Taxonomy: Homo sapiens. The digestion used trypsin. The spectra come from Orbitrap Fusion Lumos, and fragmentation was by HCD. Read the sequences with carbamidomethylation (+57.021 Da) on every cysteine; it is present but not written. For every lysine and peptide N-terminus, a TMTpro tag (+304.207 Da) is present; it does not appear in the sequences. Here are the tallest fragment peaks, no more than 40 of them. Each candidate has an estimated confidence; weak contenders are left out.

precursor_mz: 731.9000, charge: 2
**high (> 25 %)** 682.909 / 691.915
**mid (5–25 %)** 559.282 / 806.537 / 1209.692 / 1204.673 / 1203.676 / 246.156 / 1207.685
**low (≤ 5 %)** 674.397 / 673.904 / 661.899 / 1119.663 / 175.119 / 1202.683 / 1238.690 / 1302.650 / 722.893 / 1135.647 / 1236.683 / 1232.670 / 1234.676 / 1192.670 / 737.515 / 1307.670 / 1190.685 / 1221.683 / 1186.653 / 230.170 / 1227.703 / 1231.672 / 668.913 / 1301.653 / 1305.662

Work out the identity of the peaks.
175.119	y1
246.156	y2
559.282	y5
737.515	b1
806.537	b2-H3PO4
1119.663	b5-H3PO4
1190.685	b6-H3PO4
682.909	p-H3PO4^2+
722.893	p-H2O^2+

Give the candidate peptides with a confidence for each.
KS[Phospho]PSEAR (99%)

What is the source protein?
Microtubule-associated protein 1B (MAP1B, P46821), residues 2071 to 2077.

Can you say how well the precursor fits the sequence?
Against the calculated m/z of 731.8992, the error is +1.1 ppm.